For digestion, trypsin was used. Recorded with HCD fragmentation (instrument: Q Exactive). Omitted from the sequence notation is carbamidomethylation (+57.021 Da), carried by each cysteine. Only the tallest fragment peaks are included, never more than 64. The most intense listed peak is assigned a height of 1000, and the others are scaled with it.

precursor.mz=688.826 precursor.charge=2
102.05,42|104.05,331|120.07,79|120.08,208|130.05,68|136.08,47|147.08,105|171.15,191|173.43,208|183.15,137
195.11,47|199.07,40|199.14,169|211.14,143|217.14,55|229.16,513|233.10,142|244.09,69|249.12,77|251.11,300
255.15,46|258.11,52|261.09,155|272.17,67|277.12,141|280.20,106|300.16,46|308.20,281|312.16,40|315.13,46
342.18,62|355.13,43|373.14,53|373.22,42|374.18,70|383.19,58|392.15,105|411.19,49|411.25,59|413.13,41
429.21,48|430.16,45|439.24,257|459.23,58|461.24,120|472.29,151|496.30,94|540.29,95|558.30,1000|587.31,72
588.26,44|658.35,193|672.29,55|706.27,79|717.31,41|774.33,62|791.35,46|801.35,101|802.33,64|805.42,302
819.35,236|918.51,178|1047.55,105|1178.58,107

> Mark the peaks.
558.30 [y5] | 104.05 [immonium M] | 251.11 [y2] | 308.20 [int. LPP] | 439.24 [int. PPIM] | 819.35 [b7] | 120.08 [immonium F] | 233.10 [y2-H2O] | 277.12 [b2] | 461.24 [y4] | 392.15 [b3] | 801.35 [b7-H2O] | 540.29 [y5-H2O] | 706.27 [b6] | 120.07 [y1] | 249.12 [a2] | 802.33 [b7-NH3] | 342.18 [int. PIM] | 373.14 [int. EDQ] | 300.16 [int. EGL] | 315.13 [int. QEG] | 791.35 [a7] | 430.16 [int. DQEG] | 355.13 [int. EDQ-H2O] | 102.05 [y1-H2O]

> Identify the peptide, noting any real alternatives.
FEDQEGLPPIMT (99%)

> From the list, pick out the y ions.
y1, y2, y4 and y5.

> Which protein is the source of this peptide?
ATP synthase subunit beta-1, mitochondrial (At5g08670, P83483), residues 98 to 109 (shared; other genes: 7).